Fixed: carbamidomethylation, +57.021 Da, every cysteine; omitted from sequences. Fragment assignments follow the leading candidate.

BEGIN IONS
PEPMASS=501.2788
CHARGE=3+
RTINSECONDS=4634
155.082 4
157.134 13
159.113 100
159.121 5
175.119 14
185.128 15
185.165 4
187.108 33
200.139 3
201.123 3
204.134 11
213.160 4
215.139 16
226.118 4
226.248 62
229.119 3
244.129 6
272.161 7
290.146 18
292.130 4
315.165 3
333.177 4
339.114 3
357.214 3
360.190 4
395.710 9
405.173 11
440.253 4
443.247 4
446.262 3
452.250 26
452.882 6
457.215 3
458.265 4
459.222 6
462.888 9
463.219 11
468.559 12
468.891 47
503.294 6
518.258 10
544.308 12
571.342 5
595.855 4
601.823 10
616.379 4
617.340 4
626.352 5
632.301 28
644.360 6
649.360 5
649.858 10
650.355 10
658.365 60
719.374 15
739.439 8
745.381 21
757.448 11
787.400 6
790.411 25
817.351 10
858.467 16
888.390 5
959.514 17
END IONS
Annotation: y1 +R (175.119), y2 +D (290.146), y3 +D (405.173), y4 +L (518.258), y5 +N (632.301), y6 +I (745.381), y7 +I (858.467), y8 +T (959.514), y9++ +K (544.308), y10++ +D (601.823), y11++ +L (658.365), b2 +SV (187.108), b5++ +LDK (272.161), b6 +T (644.360), b7 +I (757.448), y11-H2O++ (649.360), y11-NH3++ (649.858), b6-H2O (626.352), b7-H2O (739.439), a2 (159.113), internal VL-CO (185.165), internal LD-CO (201.123), internal VL (213.160), internal TI (215.139), internal LD (229.119), internal DK (244.129), internal LDK (357.214), y11-NH3++ iso1 (650.355)
Best match: SVLDKTIINLDDR, probability 99%
Elemental formula: C64H112N18O23
Calculated mass: 1500.8148 Da
Intensity explained: 55%
Bonds covered: 11 of 12
Neutral mass: 1500.815 Da
Order not fixed by the main ion series: S1-V2

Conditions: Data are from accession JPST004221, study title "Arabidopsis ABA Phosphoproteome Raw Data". The origin of the sample is Arabidopsis thaliana. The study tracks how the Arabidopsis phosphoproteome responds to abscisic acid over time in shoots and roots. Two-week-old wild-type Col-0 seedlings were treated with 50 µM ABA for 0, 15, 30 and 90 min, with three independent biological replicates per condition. Sample details: strain: Col-0; genotype: wild type; material: shoot; treatment: abscisic acid (ABA); dose: 50 µM; time: 90 min; extract: phosphopeptide enrichment (HAMMOC). Digest: trypsin. The mass spectrometer used was Q Exactive, with HCD as the fragmentation method.